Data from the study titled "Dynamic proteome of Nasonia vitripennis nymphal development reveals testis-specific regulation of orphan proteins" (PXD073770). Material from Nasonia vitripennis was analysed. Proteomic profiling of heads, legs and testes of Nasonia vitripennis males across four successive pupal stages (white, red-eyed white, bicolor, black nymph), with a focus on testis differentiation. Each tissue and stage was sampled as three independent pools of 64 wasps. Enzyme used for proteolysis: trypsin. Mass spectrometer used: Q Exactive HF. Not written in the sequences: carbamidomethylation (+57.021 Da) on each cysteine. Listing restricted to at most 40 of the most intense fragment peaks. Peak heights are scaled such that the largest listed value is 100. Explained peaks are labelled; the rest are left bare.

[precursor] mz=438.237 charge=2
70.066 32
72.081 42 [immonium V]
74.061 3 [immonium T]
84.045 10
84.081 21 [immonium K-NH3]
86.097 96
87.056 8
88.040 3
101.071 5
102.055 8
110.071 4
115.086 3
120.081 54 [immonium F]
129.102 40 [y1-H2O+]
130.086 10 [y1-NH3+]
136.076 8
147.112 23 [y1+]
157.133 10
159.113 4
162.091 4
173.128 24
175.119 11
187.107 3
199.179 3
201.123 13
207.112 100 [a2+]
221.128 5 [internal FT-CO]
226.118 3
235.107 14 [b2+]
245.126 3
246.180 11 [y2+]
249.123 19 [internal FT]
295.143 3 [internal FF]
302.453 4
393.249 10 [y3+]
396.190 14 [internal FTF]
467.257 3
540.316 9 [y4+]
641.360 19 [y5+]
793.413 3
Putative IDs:
1. SFTFFVK (prob. 99%)
Molecular formula: C45H62N8O10
Calculated monoisotopic mass: 874.4589 Da
Explained intensity: 60%
Bonds covered: 5 of 6
Measured neutral mass: 874.459 Da
Order taken from the database: S1-F2